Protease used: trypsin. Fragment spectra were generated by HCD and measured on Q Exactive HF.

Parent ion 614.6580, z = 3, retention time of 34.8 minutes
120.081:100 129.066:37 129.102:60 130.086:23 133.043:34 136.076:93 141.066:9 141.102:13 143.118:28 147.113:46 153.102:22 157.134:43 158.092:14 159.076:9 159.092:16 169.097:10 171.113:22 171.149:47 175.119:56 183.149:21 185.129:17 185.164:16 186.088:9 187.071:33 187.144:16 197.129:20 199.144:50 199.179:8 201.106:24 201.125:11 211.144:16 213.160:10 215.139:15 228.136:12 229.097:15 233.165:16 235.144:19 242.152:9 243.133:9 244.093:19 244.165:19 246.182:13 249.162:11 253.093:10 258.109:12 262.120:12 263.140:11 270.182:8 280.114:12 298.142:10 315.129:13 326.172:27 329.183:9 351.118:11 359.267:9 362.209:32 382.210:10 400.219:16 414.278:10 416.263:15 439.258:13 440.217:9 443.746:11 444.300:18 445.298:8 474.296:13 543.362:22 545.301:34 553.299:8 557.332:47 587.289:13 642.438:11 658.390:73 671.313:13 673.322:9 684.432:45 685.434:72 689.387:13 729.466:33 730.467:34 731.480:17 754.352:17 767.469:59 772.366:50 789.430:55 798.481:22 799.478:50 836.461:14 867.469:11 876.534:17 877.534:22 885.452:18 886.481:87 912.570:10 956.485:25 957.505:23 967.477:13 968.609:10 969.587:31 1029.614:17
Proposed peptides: {"AIAYHDTIAPMLEQIR": 0.99}
Error: +0.9 ppm; Intensity explained: 26%; Backbone bonds with an ion: 10 of 15; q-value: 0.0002; Measured neutral mass: 1840.952 Da
Fragment assignments: y1 +R (175.119), y3 +QI (416.263), y4 +E (545.301), y5 +L (658.390), y6 +M (789.430), y7 +P (886.481), y7++ (443.746), b2 +AI (185.129), b6 (671.313), b7 +T (772.366), b8 +I (885.452), b9 +A (956.485), y1-NH3 (158.092), b7-H2O (754.352), a2 (157.134), immonium Y (136.076)